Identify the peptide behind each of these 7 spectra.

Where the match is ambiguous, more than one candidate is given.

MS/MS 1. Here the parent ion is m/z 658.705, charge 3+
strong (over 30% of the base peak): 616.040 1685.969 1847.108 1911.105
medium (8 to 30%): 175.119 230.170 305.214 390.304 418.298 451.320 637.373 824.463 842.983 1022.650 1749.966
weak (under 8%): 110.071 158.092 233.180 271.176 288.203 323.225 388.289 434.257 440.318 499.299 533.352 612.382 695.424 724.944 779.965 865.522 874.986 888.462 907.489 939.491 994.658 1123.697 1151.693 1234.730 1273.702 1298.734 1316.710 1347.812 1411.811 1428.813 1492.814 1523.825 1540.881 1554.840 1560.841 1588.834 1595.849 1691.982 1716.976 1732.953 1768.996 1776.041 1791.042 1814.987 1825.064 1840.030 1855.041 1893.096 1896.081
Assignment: (+304.21)-IGK(+304.21)DEM(+15.99)LQM(+15.99)IR
Estimated confidence: highly likely
Modifications: a TMTpro tag on the N-terminus, a TMTpro tag on K3, oxidation on M6 and oxidation on M9
Monoisotopic mass: 1973.0935 Da
Bonds covered: 7 of 10
Ions assigned:
158.092 → y1-NH3+
175.119 → y1+
271.176 → y2-NH3+
288.203 → y2+
305.214 → whole tag
390.304 → a1+
418.298 → b1+
499.299 → y4-CH4SO+
612.382 → y5-CH4SO+
637.373 → p-CH4SO+++
888.462 → y7-CH4SO+
994.658 → a4+
1022.650 → b4+
1123.697 → a5+
1151.693 → b5+
1234.730 → b6-CH4SO+
1298.734 → b6+
1347.812 → b7-CH4SO+
1411.811 → b7+
1492.814 → y10-CH4SO+

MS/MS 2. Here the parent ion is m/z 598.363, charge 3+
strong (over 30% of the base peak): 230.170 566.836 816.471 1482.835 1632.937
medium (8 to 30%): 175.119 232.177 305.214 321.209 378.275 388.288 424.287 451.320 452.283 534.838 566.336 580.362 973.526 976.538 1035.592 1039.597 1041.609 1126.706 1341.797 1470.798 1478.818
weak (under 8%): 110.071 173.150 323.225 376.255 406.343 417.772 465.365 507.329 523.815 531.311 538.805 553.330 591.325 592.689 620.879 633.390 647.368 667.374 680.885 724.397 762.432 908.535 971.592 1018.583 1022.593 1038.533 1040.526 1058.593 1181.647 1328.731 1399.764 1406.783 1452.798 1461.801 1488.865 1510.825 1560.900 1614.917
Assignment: (+304.21)-FTNGGK(+304.21)EK(+304.21)
Estimated confidence: almost certain
Modifications: a TMTpro tag on the N-terminus, a TMTpro tag on K6 and a TMTpro tag on K8
Monoisotopic mass: 1792.0665 Da
Bonds covered: 6 of 7
Ions assigned:
305.214 → whole tag
424.287 → a1+
451.320 → y1+
452.283 → b1+
553.330 → b2+
580.362 → y2+
592.689 → p-NH3+++
620.879 → y6++
667.374 → b3+
724.397 → b4+
1126.706 → y5+
1341.797 → y7+

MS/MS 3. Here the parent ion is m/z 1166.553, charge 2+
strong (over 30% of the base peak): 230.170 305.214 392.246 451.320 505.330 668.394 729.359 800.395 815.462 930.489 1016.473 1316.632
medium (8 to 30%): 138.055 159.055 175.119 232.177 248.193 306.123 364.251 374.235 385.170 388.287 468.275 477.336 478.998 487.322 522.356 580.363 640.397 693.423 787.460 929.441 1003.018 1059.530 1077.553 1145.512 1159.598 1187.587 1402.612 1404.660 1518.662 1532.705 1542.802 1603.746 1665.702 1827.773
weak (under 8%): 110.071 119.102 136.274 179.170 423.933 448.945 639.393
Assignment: [+304.2071]-SLYFDEQESEAC[+45.9877]EK[+304.2071]
Estimated confidence: highly likely
Ions assigned:
305.214 → whole tag
364.251 → a1+
392.246 → b1+
451.320 → y1+
477.336 → a2+
487.322 → b2-H2O+
505.330 → b2+
580.363 → y2+
640.397 → a3+
668.394 → b3+
729.359 → y3+
800.395 → y4+
815.462 → b4+
929.441 → y5+
930.489 → b5+
1016.473 → y6+
1059.530 → b6+
1145.512 → y7+
1159.598 → a7+
1187.587 → b7+
1316.632 → b8+
1402.612 → y9+
1532.705 → b10+
1603.746 → b11+
1827.773 → y12+

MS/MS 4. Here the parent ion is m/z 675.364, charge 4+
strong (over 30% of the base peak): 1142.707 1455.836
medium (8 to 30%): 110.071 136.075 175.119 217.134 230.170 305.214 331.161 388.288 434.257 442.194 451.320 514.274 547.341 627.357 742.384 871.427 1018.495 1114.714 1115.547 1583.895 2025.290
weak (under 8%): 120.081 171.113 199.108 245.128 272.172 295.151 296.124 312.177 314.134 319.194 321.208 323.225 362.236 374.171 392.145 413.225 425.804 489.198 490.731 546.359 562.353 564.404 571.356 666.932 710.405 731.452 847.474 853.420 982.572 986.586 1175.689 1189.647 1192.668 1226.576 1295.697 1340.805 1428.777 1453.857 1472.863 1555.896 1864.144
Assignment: (+304.21)-EIYK(+304.21)PTDQPFEDLTTHR
Estimated confidence: almost certain
Modifications: a TMTpro tag on the N-terminus and a TMTpro tag on K4
Monoisotopic mass: 2697.4259 Da
Bonds covered: 15 of 16
Ions assigned:
110.071 → immonium H
120.081 → immonium F
136.075 → immonium Y
171.113 → int(PT-CO)
175.119 → y1+
199.108 → int(PT)
217.134 → int(PF-CO)
245.128 → int(PF)
295.151 → y2-NH3+
296.124 → int(PTD-H2O)
305.214 → whole tag
312.177 → y2+
314.134 → int(PTD)
374.171 → int(PFE)
392.145 → int(FED)
413.225 → y3+
434.257 → b1+
442.194 → int(PTDQ)
489.198 → int(PFED)
514.274 → y4+
547.341 → b2+
627.357 → y5+
710.405 → b3+
742.384 → y6+
853.420 → y7-H2O+
871.427 → y7+
1018.495 → y8+
1114.714 → a4+
1115.547 → y9+
1142.707 → b4+
1226.576 → y10-NH3+
1340.805 → b6+
1455.836 → b7+
1555.896 → a8+
1583.895 → b8+

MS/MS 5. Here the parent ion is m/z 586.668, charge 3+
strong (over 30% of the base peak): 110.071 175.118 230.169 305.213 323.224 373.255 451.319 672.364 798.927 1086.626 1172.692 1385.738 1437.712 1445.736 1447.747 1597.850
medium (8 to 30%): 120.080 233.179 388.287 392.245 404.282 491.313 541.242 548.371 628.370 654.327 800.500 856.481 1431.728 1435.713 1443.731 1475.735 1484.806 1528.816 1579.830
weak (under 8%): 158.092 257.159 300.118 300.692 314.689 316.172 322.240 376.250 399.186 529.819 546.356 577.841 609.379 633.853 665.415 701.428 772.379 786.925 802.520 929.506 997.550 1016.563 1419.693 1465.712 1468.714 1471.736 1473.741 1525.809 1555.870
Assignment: [+304.2071]-SC[+45.9877]LK[+304.2071]PSDVVR
Estimated confidence: highly likely
Ions assigned:
158.092 → y1-NH3+
175.118 → y1+
257.159 → y2-NH3+
300.118 → int(PSD)
305.213 → whole tag
373.255 → y3+
392.245 → b1+
399.186 → int(PSDV)
541.242 → b2+
609.379 → y8++
654.327 → b3+
672.364 → y6+
1086.626 → b4+
1385.738 → b7+
1484.806 → b8+

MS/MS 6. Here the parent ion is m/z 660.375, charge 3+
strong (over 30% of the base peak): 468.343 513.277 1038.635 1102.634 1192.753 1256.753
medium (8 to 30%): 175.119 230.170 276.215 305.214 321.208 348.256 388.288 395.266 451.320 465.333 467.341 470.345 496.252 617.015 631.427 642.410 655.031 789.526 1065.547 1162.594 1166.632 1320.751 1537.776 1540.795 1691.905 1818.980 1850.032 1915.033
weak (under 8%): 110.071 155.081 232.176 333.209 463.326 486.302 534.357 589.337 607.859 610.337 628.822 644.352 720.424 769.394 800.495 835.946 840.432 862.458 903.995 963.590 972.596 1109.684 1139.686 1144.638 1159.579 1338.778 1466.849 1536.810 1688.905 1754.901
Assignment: (+304.21)-LRGSVPGPAAQQPPGSR
Estimated confidence: almost certain
Modifications: a TMTpro tag on the N-terminus
Monoisotopic mass: 1978.1033 Da
Bonds covered: 9 of 16
Ions assigned:
175.119 → y1+
305.214 → whole tag
486.302 → b7++
496.252 → y5-NH3+
513.277 → y5+
631.427 → b3+
769.394 → y7+
800.495 → b5-NH3+
840.432 → y8+
1065.547 → y11+
1139.686 → b9+
1162.594 → y12+
1338.778 → b11+
1466.849 → b12+

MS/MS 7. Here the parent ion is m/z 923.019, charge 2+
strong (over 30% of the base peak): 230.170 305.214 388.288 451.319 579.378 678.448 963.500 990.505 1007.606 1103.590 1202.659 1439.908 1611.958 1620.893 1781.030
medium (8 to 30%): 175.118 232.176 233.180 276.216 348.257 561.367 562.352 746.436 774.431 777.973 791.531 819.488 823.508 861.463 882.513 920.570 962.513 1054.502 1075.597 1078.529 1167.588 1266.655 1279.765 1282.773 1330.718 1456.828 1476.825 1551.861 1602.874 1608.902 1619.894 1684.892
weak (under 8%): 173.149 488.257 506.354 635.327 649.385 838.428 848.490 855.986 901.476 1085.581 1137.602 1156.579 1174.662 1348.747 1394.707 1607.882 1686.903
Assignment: (+42.01)-TM(+15.99)DK(+304.21)SELVQK(+304.21)
Estimated confidence: almost certain
Modifications: acetylation on the N-terminus, oxidation on M2, a TMTpro tag on K4 and a TMTpro tag on K10
Monoisotopic mass: 1844.0210 Da
Bonds covered: 8 of 9
Ions assigned:
305.214 → whole tag
451.319 → y1+
561.367 → y2-H2O+
562.352 → y2-NH3+
579.378 → y2+
649.385 → int(K(+304.21)SE)
678.448 → y3+
774.431 → b4-CH4SO+
777.973 → y8++
791.531 → y4+
838.428 → b4+
861.463 → b5-CH4SO+
920.570 → y5+
990.505 → b6-CH4SO+
1007.606 → y6+
1054.502 → b6+
1103.590 → b7-CH4SO+
1167.588 → b7+
1202.659 → b8-CH4SO+
1266.655 → b8+
1330.718 → b9-CH4SO+
1394.707 → b9+
1439.908 → y7+

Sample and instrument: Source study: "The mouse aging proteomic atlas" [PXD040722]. Derived from Mus musculus. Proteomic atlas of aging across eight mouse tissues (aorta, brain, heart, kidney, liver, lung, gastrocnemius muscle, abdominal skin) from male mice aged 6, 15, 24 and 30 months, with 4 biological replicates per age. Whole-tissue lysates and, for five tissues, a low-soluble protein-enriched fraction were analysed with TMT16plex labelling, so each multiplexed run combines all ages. Proteins were subjected to digestion with trypsin. Acquired on Orbitrap Fusion Lumos.